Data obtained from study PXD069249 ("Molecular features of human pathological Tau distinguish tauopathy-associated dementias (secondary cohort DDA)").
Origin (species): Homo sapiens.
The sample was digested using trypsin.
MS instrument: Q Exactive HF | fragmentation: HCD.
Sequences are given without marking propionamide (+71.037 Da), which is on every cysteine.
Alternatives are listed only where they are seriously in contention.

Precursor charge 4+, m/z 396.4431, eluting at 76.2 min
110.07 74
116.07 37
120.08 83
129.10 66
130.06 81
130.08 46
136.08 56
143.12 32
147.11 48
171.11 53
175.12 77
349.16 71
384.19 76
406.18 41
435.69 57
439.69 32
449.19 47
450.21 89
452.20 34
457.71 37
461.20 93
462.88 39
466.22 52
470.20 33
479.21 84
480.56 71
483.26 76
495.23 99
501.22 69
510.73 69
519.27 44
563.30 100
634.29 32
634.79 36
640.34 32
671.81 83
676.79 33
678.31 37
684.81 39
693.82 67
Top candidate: VPTANVSVVDLTCR, carrying a calcium ion in place of two protons (+37.947 Da) at an undetermined site - probable
Peak annotations: 175.12 (y1) | 349.16 (y2) | 384.19 (internal PTAN) | 449.19 (y7-NH3++) | 450.21 (y3) | 457.71 (y7++) | 483.26 (b5) | 501.22 (y8++) | 563.30 (y4) | 634.29 (y11-H2O++) | 634.79 (y11-NH3++) | 684.81 (y12-H2O++) | 693.82 (y12++)